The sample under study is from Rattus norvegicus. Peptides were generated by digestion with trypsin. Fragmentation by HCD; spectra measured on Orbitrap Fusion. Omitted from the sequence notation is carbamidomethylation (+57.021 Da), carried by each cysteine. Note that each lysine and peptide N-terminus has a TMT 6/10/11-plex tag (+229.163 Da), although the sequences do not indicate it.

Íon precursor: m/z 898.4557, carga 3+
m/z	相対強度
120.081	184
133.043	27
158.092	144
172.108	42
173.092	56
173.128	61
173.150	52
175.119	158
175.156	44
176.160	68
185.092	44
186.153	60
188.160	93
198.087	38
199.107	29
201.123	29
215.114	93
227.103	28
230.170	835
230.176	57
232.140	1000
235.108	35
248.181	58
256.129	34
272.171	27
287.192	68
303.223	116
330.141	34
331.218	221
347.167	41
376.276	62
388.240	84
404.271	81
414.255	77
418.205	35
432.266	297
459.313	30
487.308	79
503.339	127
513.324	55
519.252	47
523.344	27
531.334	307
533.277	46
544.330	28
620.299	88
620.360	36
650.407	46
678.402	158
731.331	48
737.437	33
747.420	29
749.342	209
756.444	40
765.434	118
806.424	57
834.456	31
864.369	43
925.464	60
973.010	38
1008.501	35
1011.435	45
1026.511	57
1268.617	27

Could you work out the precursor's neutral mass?
2692.345 Da, where the mass equals 3 times (m/z − 1.00728).

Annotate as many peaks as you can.
175.119: y1
232.140: y2
347.167: y3
418.205: y4
519.252: y5
620.299: y6
749.342: y7
864.369: y8
1011.435: y9
331.218: b1
432.266: b2
531.334: b3
678.402: b4
765.434: b5
925.464: b6
1026.511: b7
973.010: b13^2
158.092: y1-NH3
215.114: y2-NH3
330.141: y3-NH3
731.331: y7-H2O
414.255: b2-H2O
513.324: b3-H2O
747.420: b5-H2O
1008.501: b7-H2O
303.223: a1
404.271: a2
503.339: a3
650.407: a4
737.437: a5
173.092: int(TA)
173.128: int(TV-CO)
201.123: int(TV)
235.108: int(FS)
459.313: int(EK-CO)
487.308: int(EK)
544.330: int(GEK)
620.360: int(KFD)
120.081: Imm-F
133.043: Imm-C(cam)
230.170: whole tag

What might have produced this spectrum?
* TTVFSCTLGEKFDETTADGR, probability 99%